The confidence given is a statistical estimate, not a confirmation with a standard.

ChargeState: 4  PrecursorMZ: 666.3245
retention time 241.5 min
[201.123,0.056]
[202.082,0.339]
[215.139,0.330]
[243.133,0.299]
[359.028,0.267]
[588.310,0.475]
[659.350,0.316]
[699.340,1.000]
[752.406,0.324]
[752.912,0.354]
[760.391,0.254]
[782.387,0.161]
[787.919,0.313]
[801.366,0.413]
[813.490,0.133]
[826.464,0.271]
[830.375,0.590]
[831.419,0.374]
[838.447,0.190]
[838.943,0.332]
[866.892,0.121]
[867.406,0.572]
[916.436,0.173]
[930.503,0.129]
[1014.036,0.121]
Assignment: QREAVDMVSTAFHEMVATANEVAR
Posterior probability: 90%
PTMs: none
Elemental formula: C111H180N34O38S2
Calculated mass: 2661.2639 Da
Error: +1.9 ppm
Share of listed intensity explained: 56%
Bond coverage: 9 of 23
Source protein: Methyl-accepting chemotaxis transducer (PP_0584, Q88QB0)
Taxon: Pseudomonas putida
Measured neutral mass: 2661.269 Da
Order not shown by the fragments: Q1-D6, S9-E14, N20-R24
Matched peaks:
- y5, 588.310
- y6, 659.350
- b6, 699.340
- y7, 760.391
- b14^2, 801.366
- b7, 830.375
- y8, 831.419
- b15^2, 866.892
- y16^2, 867.406
- b16^2, 916.436
- y9, 930.503

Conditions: Sample from Pseudomonas putida KT2440. Conditions of this sample: strain: PaW85 (KT2440 isogenic); material: whole cells; genotype: truA deletion; medium: M9 glucose + casamino acids; time: mid-log phase. Cleaved with trypsin. The data come from LTQ Orbitrap XL.